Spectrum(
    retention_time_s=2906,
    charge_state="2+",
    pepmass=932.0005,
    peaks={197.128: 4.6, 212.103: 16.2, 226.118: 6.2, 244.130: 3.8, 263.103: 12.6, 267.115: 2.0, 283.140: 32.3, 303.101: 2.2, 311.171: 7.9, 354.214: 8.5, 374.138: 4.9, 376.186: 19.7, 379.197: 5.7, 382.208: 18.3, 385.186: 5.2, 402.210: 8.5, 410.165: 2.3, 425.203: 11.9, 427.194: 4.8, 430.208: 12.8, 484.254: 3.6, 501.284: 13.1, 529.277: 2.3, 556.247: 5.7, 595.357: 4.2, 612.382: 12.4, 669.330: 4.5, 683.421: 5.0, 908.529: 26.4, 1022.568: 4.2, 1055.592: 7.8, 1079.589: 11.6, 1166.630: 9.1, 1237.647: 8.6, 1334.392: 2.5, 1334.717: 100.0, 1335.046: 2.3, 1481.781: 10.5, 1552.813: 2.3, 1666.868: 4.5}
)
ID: VPNAFPASGNPQAPLQVR
Confidence in the match: 0.99
Alternatives: none found
Error: +3.5 ppm | Bond coverage: 11 of 17 | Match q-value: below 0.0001 | Protein match: HECT-type E3 ubiquitin transferase (LMXM_31_1090, E9B2N4) | Organism: Leishmania mexicana | Neutral mass: 1861.986 Da | Stretches of unproven order: V1-P2, P11-Q12, P14-R18
Peaks accounted for: 197.13 (b2), 212.10 (int(PN)), 226.12 (int(PQ)), 283.14 (int(PNA)), 311.17 (b3), 354.21 (a4), 382.21 (b4), 427.19 (int(PASGN)), 430.21 (int(PNAF)), 501.28 (a5), 529.28 (b5), 595.36 (y5-NH3), 612.38 (y5), 683.42 (y6), 908.53 (y8), 1022.57 (y9), 1079.59 (y10), 1166.63 (y11), 1237.65 (y12), 1334.72 (y13), 1481.78 (y14), 1552.81 (y15), 1666.87 (y16)

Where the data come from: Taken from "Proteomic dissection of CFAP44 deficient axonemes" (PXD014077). Sampled organism(s): Leishmania mexicana MHOM/GT/2001/U1103. Recorded for this sample: strain: MHOM/GT/2001/U1103 Cas9 T7; material: flagellar skeletons (axonemes) of promastigotes; genotype: parental (Cas9 T7); extract: detergent- and salt-insoluble flagellar skeleton fraction. Cleavage enzyme: trypsin. Mass spectrometer: Q Exactive. Fragmentation method: HCD.